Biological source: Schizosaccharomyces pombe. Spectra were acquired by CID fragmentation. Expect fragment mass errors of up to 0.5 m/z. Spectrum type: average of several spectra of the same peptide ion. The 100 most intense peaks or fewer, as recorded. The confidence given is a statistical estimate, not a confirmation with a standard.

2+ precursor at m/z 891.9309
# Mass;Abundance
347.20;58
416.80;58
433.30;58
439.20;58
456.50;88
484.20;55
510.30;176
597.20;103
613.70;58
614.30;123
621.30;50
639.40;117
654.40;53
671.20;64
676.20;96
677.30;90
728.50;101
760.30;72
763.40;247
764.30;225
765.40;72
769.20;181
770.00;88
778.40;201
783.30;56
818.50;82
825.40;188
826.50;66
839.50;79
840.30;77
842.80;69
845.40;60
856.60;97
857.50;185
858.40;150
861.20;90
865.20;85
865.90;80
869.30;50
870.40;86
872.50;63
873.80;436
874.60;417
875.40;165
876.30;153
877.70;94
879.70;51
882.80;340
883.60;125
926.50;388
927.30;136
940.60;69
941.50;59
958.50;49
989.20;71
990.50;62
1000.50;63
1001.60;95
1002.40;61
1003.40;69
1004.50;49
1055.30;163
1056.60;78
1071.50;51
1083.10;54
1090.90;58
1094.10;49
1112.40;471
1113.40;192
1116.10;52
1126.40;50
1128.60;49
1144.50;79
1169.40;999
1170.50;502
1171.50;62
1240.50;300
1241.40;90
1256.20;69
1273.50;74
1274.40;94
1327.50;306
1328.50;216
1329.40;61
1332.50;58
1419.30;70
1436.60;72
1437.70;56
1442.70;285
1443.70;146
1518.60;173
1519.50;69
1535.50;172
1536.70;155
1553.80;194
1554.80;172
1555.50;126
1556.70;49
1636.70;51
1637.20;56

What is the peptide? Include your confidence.
- LNIDSAGGETWEYVTK - 99%

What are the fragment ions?
347.20 y3+, 439.20 b4-NH3+, 510.30 y4+, 597.20 b6-NH3+, 614.30 b6+, 639.40 y5+, 654.40 b7-NH3+, 671.20 b7+, 728.50 b8+, 778.40 y14++, 825.40 y6+, 826.50 y6+ isotope, 857.50 b9+, 882.80 precursor-H2O++, 926.50 y7+, 958.50 b10+, 1055.30 y8+, 1112.40 y9+, 1113.40 y9+ isotope, 1126.40 b11-H2O+, 1144.50 b11+, 1169.40 y10+, 1170.50 y10+ isotope, 1240.50 y11+, 1241.40 y11+ isotope, 1273.50 b12+, 1327.50 y12+, 1328.50 y12+ isotope, 1436.60 b13+, 1437.70 b13+ isotope, 1442.70 y13+, 1443.70 y13+ isotope, 1518.60 b14-NH3+, 1519.50 b14-NH3+ isotope, 1535.50 b14+, 1536.70 b14+ isotope, 1555.50 y14+, 1556.70 y14+ isotope, 1636.70 b15+

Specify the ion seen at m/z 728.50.
m/z 728.50 is due to b8+, that is, the first 8 residues (LNIDSAGG), charge 1+.

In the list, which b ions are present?
b6, b7, b8, b9, b10, b11, b12, b13, b14 and b15.

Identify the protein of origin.
Lanosterol synthase erg7 (erg7, Q10231), residues 24 to 39.

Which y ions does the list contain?
y3, y4, y5, y6, y7, y8, y9, y10, y11, y12, y13 and y14.